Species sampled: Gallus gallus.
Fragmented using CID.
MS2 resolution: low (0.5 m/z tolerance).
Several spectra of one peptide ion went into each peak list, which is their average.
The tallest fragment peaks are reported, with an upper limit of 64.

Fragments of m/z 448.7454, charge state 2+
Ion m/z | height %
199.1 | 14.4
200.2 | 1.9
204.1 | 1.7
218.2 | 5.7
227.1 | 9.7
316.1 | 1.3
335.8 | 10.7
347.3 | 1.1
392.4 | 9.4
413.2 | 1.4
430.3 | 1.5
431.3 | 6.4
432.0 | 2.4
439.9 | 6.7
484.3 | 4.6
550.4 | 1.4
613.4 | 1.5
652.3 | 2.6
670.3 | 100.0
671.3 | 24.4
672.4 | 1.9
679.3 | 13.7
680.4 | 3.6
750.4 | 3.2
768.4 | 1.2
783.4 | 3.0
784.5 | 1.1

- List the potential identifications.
  - LIGEHEAK (confident)

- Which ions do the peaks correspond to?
  199.1 [a2] | 218.2 [y2] | 227.1 [b2] | 335.8 [y6++] | 392.4 [y7++] | 413.2 [b4] | 439.9 [precursor-H2O++] | 484.3 [y4] | 652.3 [y6-H2O] | 670.3 [y6] | 671.3 [y6 M+1] | 679.3 [b6] | 680.4 [b6 M+1] | 750.4 [b7] | 783.4 [y7] | 784.5 [y7 M+1]

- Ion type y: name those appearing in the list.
  y2, y4, y6 and y7.

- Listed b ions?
  b2, b4, b6 and b7.

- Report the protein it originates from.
  Vitellogenin-2 (VTG2, P02845), residues 1020 to 1027.